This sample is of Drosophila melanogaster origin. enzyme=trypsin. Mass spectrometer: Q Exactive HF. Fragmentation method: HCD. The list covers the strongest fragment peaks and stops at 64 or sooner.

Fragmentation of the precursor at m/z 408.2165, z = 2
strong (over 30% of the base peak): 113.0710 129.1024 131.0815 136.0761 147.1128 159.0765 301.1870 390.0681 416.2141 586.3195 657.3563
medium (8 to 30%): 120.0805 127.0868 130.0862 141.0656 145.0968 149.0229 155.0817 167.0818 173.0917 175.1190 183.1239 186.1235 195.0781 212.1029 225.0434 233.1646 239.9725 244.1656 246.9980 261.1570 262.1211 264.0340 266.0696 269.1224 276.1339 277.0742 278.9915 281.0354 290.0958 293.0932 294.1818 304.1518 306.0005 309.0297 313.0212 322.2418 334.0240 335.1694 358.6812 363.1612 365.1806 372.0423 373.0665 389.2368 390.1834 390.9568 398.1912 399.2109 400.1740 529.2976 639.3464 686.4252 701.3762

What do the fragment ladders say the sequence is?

The precursor's neutral mass is 814.418 Da, given m/z 408.2165 and charge 2+.

y series (read from the C-terminus; start 19.018, water plus a proton):
y1 147.1128: +128.0950 = K
y2 244.1656: +97.0528 = P
y3 301.1870: +57.0214 = G
y4 416.2141: +115.0271 = maybe D
y5 529.2976: +113.0835 = L/I
y6 586.3195: +57.0219 = G
y7 657.3563: +71.0368 = A
Difference between MH+ and the last y ion: 158.07 = a gap that could be A + S, or G + T

Partial sequence: [158.07]AGL[115.0271]GPK. Each L may be isoleucine.

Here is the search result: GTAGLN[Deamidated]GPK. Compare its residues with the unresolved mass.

158.07 = GT (calculated 158.069)
115.0271 = N[Deamidated] (calculated 115.027)
Total: 814.418 Da calculated, 814.418 Da from the precursor.

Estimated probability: 99%
Identified fragments:
int. GP-CO: 127.0868
y1-H2O: 129.1024
y1-NH3: 130.0862
a2: 131.0815
b2-H2O: 141.0656
int. TA-CO: 145.0968
y1: 147.1128
int. GP: 155.0817
b2: 159.0765
int. TA: 173.0917
b3-H2O: 212.1029
y2: 244.1656
b4-H2O: 269.1224
y3: 301.1870
precursor-H2O++: 399.2109
y4: 416.2141
y5: 529.2976
y6: 586.3195
y7: 657.3563